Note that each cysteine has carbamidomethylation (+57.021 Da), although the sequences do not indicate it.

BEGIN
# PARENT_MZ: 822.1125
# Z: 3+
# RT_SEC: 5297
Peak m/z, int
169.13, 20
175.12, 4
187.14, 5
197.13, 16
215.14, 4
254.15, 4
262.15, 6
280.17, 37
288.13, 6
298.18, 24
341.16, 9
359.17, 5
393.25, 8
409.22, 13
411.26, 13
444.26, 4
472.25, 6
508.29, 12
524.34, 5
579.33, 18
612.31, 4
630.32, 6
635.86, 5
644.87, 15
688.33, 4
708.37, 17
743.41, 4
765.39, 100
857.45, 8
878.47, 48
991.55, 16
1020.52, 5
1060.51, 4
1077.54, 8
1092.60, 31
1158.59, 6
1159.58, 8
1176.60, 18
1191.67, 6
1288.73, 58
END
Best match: WTAISALNYGVPVTLIGEAVFSR (confidence 0.99)
Mods: none | Mass error: -0.2 ppm | Backbone bonds with an ion: 20 of 22 | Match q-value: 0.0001 | Protein's organism: Psylliodes chrysocephalus | Observed mass: 2463.316 Da
Fragment assignments: internal VP-CO at 169.13, y1 at 175.12, internal TL-CO at 187.14, internal VP at 197.13, internal TL at 215.14, internal GVP at 254.15, y2 at 262.15, internal PVT-H2O at 280.17, b2 at 288.13, internal PVT at 298.18, b3-H2O at 341.16, b3 at 359.17, y3 at 409.22, internal PVTL at 411.26, a4 at 444.26, b4 at 472.25, y4 at 508.29, internal PVTLI at 524.34, y5 at 579.33, b6-H2O at 612.31, b6 at 630.32, y12-H2O^2 at 635.86, y12^2 at 644.87, y6 at 708.37, b7 at 743.41, y7 at 765.39, b8 at 857.45, y8 at 878.47, y9 at 991.55, b9 at 1020.52, b10-NH3 at 1060.51, b10 at 1077.54, y10 at 1092.60, b11-H2O at 1158.59, b11-NH3 at 1159.58, b11 at 1176.60, y11 at 1191.67, y12 at 1288.73

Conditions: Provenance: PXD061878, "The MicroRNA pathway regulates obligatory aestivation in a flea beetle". Taxon: Psylliodes chrysocephalus. The sample: material: whole body, adult females (pool of 4). For digestion, trypsin was used. Run on Q Exactive, fragmented with HCD.